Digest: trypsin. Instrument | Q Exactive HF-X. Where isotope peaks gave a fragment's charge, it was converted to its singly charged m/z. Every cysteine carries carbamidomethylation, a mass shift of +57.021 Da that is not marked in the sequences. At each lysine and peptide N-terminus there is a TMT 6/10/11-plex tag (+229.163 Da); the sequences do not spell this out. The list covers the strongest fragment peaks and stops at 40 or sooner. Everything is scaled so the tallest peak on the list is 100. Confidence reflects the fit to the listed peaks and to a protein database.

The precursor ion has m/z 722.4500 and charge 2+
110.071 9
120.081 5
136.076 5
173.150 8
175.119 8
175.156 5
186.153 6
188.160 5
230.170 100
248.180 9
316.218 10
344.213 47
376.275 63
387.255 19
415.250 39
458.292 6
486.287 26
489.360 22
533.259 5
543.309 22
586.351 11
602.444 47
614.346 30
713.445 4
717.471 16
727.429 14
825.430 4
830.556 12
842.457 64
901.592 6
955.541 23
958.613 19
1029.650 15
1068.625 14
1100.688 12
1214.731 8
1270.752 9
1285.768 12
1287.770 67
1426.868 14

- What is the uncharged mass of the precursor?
  Neutral mass = 2 × (m/z − 1.00728) = 1442.885 Da.

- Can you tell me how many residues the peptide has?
  10 residues.

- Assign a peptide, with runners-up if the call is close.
  1. NAAGALDLLK (0.99)

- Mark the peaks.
  - cleaved tag, 230.170
- a(1), 316.218
- b(1), 344.213
- y(1), 376.275
- a(2), 387.255
- b(2), 415.250
- a(3), 458.292
- b(3), 486.287
- y(2), 489.360
- b(4), 543.309
- a(5), 586.351
- y(3), 602.444
- b(5), 614.346
- prec-18^2, 713.445
- y(4), 717.471
- b(6), 727.429
- b(7)-17, 825.430
- y(5), 830.556
- b(7), 842.457
- y(6), 901.592
- b(8), 955.541
- y(7), 958.613
- y(8), 1029.650
- b(9), 1068.625
- y(9), 1100.688

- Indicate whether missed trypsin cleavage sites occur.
  None were missed.